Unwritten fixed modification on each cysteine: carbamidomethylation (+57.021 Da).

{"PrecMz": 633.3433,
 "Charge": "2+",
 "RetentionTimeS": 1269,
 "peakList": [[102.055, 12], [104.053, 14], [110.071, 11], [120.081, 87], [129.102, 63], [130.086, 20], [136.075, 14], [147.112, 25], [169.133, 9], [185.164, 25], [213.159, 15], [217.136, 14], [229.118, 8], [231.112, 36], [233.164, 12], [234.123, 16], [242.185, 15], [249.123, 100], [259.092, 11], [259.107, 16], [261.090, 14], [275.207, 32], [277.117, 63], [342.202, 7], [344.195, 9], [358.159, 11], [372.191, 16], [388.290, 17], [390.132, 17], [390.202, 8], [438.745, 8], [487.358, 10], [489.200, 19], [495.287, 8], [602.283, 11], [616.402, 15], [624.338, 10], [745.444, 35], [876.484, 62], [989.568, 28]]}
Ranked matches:
  EFIMEEVIKK | 99%
Elemental formula: C58H96N12O17S; Monoisotopic mass: 1264.6737 Da; Precursor error: -1.3 ppm; Explained intensity: 86%; Bond coverage: 8 of 9; Protein match: S-adenosylmethionine synthase (metK, B5Y952); Position in protein: 210-219; Precursor neutral mass: 1264.672 Da; Order not fixed by the main ion series: E1-F2
Peak identities: a2 = 249.123, imm F = 120.081, b2 = 277.117, y1-H2O = 129.102, y7 = 876.484, y6 = 745.444, y2 = 275.207, y8 = 989.568, y1 = 147.112, VI-CO internal = 185.164, y1-NH3 = 130.086, MEEV internal = 489.200, y3 = 388.290, MEE internal = 390.132, b2-H2O = 259.107, b3-H2O = 372.191, y5 = 616.402, VI internal = 213.159, IK internal = 242.185, imm M = 104.053, ME internal = 261.090, a1 = 102.055, EEV internal = 358.159, EE internal = 259.092, prec-H2O++ = 624.338, y4 = 487.358, b3 = 390.202, y8++ = 495.287, y7++ = 438.745, EV internal = 229.118, EVI internal = 342.202

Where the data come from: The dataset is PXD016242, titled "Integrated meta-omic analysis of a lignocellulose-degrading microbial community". Sample conditions: organism: SEM1b microbial consortium (Ruminiclostridium thermocellum, Coprothermobacter proteolyticus, Methanothermobacter thermautotrophicus and others); material: cells from culture; medium: spruce cellulose medium; time: 18 h. Enzyme used for proteolysis: trypsin. Peptides were fragmented with HCD and the spectra were recorded on Q Exactive.